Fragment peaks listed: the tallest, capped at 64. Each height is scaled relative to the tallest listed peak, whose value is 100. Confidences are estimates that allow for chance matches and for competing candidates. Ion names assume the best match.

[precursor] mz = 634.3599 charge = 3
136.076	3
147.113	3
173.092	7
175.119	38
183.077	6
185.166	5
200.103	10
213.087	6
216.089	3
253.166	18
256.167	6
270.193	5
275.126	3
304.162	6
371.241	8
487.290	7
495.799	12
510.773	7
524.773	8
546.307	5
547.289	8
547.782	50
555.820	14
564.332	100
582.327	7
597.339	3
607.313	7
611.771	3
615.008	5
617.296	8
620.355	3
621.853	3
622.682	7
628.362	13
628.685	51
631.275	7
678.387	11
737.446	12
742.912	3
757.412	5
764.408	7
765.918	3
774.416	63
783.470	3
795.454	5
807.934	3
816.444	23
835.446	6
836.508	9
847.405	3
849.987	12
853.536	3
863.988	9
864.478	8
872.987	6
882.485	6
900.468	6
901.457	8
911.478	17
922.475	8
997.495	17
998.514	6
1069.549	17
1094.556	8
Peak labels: 175.119 y1; 253.166 b2-17; 270.193 b2; 275.126 int(HH); 371.241 y3; 487.290 y8-17^2; 495.799 y8^2; 524.773 b8^2; 546.307 b4; 555.820 y9-17^2; 564.332 y9^2; 621.853 y10^2; 628.362 prec-18^3; 628.685 prec-17^3; 678.387 y11^2; 737.446 y6-17; 742.912 y12^2; 757.412 b12-17^2; 765.918 b12^2; 774.416 b6; 807.934 y13-17^2; 816.444 y13^2; 836.508 y7-17; 853.536 y7; 863.988 b14^2; 911.478 b7
Potential peptides:
  LRFELDHHVNLRPVR (0.99)
PTMs: none
Molecular formula: C85H137N29O21
Mass error: +1.8 ppm
Share of listed intensity explained: 60%
Backbone bonds with an ion: 9 of 14
From protein: Beta-Isopropylmalate dehydrogenase (leuB, Q0RDJ4)
Location: 82-96
Taxon: Frankia alni
Precursor neutral mass: 1900.058 Da
Order taken from the database: L1-R2, V9-R12, P13-V14
Probably mixed in: AQFSAGQYVAAR, charge 2, m/z 634.82; its peaks: 200.103 b2; 764.408 y7; 835.446 y8; 922.475 y9; 1069.549 y10

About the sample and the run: The sample was prepared from Frankia alni ACN14a. The sample: strain: ACN14a. Proteolysis: trypsin. The data come from Q Exactive.